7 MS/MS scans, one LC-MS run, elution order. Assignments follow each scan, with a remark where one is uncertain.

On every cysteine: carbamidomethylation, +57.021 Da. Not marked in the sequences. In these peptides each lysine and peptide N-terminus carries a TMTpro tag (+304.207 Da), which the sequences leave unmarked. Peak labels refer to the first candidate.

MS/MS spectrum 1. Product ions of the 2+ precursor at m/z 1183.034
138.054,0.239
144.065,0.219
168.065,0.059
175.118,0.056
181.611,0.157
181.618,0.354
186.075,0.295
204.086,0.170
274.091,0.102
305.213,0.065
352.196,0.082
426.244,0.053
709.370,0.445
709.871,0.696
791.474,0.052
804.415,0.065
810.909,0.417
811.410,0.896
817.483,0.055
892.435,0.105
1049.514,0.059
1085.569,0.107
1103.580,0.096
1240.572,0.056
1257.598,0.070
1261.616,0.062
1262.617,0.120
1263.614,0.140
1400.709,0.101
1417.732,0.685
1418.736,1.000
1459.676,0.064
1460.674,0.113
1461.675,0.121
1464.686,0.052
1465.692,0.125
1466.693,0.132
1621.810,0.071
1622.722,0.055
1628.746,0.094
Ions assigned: HexNAc fragment oxonium 138.05, HexNAc fragment oxonium 144.07, HexNAc-2H2O oxonium 168.07, y1 175.12, HexNAc-H2O oxonium 186.08, HexNAc oxonium 204.09, NeuAc-H2O oxonium 274.09, intact tag 305.21, y3-NH3 352.20, y4 426.24, Y0^2 709.37, Y0^2 iso1 709.87, b5 804.42, Y1^2 810.91, b8 1049.51, Y0 1417.73, Y0 iso1 1418.74
Top candidate: GQGQETSGPPR with O-linked sugar of composition HexNAc1Hex1NeuAc2 (+947.323 Da); the site is not settled
Estimated probability: 90%
Other candidates: nothing close
Precursor neutral mass: 2364.053 Da

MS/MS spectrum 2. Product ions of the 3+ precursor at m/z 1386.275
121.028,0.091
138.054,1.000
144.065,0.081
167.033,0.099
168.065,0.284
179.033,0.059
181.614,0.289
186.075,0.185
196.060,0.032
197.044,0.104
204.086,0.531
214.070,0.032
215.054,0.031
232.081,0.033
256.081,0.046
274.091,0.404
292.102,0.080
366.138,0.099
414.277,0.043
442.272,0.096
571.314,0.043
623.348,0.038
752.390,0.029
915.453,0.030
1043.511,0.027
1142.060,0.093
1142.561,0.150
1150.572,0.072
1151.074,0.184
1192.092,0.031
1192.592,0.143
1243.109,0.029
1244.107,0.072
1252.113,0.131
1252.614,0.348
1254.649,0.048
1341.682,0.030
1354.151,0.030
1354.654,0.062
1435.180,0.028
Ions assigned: HexNAc fragment oxonium 138.05, HexNAc fragment oxonium 144.07, HexNAc-2H2O oxonium 168.07, HexNAc-H2O oxonium 186.08, HexNAc oxonium 204.09, NeuAc-H2O oxonium 274.09, NeuAc oxonium 292.10, HexHexNAc oxonium 366.14, a1 414.28, b1 442.27, b2 571.31, y5 623.35, y6 752.39, y7 915.45, y8 1043.51, Y0^2 1150.57, Y0^2 iso1 1151.07, Y1^2 1252.11, Y1^2 iso1 1252.61
Top candidate: HENTSSSPIQYEFSLTR carrying about 1857 Da of N-glycan of unsettled composition
Estimated probability: 90%
Other candidates: nothing close
Precursor neutral mass: 4155.803 Da

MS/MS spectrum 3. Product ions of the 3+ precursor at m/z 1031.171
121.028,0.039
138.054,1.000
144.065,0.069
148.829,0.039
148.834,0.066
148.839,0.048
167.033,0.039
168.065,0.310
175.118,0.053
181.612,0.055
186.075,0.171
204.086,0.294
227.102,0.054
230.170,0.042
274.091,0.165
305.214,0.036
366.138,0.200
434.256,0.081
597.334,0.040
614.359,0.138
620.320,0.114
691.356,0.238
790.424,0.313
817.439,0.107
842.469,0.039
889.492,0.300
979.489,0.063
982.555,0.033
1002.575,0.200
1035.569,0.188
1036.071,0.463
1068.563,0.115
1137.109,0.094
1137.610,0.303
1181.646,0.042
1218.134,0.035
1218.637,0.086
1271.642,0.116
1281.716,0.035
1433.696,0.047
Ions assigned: HexNAc fragment oxonium 138.05, HexNAc fragment oxonium 144.07, HexNAc-2H2O oxonium 168.07, y1 175.12, HexNAc-H2O oxonium 186.08, HexNAc oxonium 204.09, internal PE 227.10, NeuAc-H2O oxonium 274.09, intact tag 305.21, HexHexNAc oxonium 366.14, b1 434.26, y6-NH3 597.33, y6 614.36, b3 620.32, b4 691.36, b5 790.42, y8 842.47, b6 889.49, b7 1002.58, Y0^2 1035.57, y10 1068.56, Y1^2 1137.11, y11 1181.65
Top candidate: EGEAVVLPEVEPGLT[Glycan:O-HexNAc2Hex2NeuAc1]AR
Estimated probability: 90%
Other candidates: nothing close
Bonds covered: 9 of 16; Taxon: Homo sapiens; Precursor neutral mass: 3090.491 Da

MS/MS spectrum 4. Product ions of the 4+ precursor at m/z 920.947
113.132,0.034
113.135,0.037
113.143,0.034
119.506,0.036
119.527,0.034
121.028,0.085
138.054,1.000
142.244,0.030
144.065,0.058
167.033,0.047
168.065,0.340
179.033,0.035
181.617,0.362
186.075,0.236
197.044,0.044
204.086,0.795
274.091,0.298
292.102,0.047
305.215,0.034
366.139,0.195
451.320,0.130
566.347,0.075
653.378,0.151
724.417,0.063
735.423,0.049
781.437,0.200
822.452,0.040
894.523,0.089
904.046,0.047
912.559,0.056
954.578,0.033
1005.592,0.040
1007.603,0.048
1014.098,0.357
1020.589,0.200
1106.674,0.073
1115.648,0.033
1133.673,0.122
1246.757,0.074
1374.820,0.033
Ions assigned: HexNAc fragment oxonium 138.05, HexNAc fragment oxonium 144.07, HexNAc-2H2O oxonium 168.07, HexNAc-H2O oxonium 186.08, HexNAc oxonium 204.09, NeuAc-H2O oxonium 274.09, NeuAc oxonium 292.10, intact tag 305.22, HexHexNAc oxonium 366.14, y1 451.32, y2 566.35, y3 653.38, y4 724.42, y5 781.44, y6 894.52, Y0^2 912.56, y7 1007.60, Y1^2 1014.10, y8 1106.67
Top candidate: NLSVVILGASDK carrying about 1857 Da of N-glycan of unsettled composition
Estimated probability: 90%
Other candidates: nothing close
Precursor neutral mass: 3679.759 Da

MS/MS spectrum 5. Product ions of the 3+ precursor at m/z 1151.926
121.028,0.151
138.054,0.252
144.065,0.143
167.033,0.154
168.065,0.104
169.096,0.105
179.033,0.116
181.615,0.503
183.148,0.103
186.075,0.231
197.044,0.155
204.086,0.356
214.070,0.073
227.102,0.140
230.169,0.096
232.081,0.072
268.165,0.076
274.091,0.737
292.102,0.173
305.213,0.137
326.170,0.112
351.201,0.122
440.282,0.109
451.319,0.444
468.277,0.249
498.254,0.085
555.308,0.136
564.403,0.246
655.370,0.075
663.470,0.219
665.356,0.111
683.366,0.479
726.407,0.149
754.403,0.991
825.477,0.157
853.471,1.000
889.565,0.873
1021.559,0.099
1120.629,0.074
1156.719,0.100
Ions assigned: no assignments
Top candidate: no peptide assigned
Precursor neutral mass: 3452.756 Da

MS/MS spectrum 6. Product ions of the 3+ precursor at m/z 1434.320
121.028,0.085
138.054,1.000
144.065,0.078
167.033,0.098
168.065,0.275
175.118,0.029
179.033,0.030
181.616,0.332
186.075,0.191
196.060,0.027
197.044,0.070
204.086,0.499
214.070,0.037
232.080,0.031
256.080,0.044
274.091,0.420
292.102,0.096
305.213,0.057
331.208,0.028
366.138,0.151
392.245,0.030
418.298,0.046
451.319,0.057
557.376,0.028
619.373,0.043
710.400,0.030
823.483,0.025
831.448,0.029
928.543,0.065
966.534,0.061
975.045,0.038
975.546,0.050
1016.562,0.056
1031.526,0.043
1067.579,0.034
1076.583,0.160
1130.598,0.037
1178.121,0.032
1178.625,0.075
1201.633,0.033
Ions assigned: HexNAc fragment oxonium 138.05, HexNAc fragment oxonium 144.07, HexNAc-2H2O oxonium 168.07, y1 175.12, HexNAc-H2O oxonium 186.08, HexNAc oxonium 204.09, NeuAc-H2O oxonium 274.09, NeuAc oxonium 292.10, intact tag 305.21, y3 331.21, HexHexNAc oxonium 366.14, b1 418.30, y5 557.38, b3 619.37, y8 928.54, Y0^2 975.05, Y0^2 iso1 975.55, Y1^2 1076.58, Y2^2 1178.12, Y2^2 iso1 1178.63
Top candidate: INSSVTDIEEIIGVR, glycosylated (about 2352 Da of glycan, composition uncertain)
Estimated probability: 90%
Other candidates: nothing close
Precursor neutral mass: 4299.938 Da

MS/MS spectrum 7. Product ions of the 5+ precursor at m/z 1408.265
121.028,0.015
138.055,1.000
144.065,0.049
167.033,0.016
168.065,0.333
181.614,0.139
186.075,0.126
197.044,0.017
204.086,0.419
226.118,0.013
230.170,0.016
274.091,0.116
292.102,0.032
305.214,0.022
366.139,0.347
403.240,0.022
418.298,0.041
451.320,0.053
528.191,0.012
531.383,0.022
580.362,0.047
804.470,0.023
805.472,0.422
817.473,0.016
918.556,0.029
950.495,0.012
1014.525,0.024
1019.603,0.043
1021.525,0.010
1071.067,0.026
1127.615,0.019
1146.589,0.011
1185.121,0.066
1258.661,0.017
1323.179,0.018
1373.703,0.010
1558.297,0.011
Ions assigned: no assignments
Top candidate: no reliable match
Precursor neutral mass: 7036.289 Da

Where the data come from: Source species: Homo sapiens. The study asks how inhibition of Aurora kinase B with barasertib changes protein phosphorylation in wild-type and Cdh1 mutant RPE1 cells. Conditions were multiplexed with TMT16 labelling, and phosphopeptides were enriched and analysed; both runs hold the pooled labelled mix. The sample: strain: RPE1; material: cells; tmt mix: wild type and Cdh1 mutant, barasertib and untreated. The sample was digested using trypsin. Instrument: Orbitrap Eclipse (fragmentation by HCD).